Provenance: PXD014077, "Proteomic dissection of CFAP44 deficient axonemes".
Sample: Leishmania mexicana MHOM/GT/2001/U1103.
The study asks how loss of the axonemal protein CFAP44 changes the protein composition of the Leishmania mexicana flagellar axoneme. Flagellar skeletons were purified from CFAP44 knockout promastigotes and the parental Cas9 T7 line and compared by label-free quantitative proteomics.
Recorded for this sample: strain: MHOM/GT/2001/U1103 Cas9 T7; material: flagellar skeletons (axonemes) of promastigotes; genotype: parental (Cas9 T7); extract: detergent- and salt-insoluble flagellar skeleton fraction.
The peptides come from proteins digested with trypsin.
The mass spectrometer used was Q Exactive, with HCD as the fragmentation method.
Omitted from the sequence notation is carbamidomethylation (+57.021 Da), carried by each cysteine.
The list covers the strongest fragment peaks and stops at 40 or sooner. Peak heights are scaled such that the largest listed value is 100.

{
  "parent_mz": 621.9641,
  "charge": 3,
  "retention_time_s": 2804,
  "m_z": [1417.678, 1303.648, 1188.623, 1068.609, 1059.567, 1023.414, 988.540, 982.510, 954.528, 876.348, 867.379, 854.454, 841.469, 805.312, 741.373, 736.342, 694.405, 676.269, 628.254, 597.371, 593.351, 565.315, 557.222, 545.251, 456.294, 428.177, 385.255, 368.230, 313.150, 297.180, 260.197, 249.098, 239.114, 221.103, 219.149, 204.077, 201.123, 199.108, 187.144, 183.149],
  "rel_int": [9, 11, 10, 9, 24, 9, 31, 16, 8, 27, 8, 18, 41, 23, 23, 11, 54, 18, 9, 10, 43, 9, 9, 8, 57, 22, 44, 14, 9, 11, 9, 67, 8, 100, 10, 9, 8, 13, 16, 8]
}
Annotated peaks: 385.255 -> y3 +PIR, 456.294 -> y4 +A, 593.351 -> y5 +H, 297.180 -> y5++, 694.405 -> y6 +T, 841.469 -> y7 +F, 988.540 -> y8 +F, 1059.567 -> y9 +A, 1188.623 -> y10 +E, 1303.648 -> y11 +D, 1417.678 -> y12 +N, 249.098 -> b2 +[Gln->pyro-Glu]-QH, 676.269 -> b6, 805.312 -> b7 +E, 876.348 -> b8 +A, 1023.414 -> b9 +F, 368.230 -> y3-NH3, 221.103 -> a2, 199.108 -> internal PT, 239.114 -> internal TH, 313.150 -> internal PTN, 428.177 -> internal PTND, 557.222 -> internal PTNDE, 628.254 -> internal PTNDEA
Candidate: [Gln->pyro-Glu]-QHPTNDEAFFTHAPIR (confidence 99%)
Elemental formula: C84H118N24O25; Calculated monoisotopic mass: 1862.8700 Da; Precursor error: +0.3 ppm; Matched intensity: 79%; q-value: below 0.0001; From protein: TOG domain-containing protein (LMXM_18_0820, E9ARL9); Residues: 229-244; Measured neutral mass: 1862.870 Da; Residues whose order the peaks leave open: Q1-H2, P3-T4, P14-R16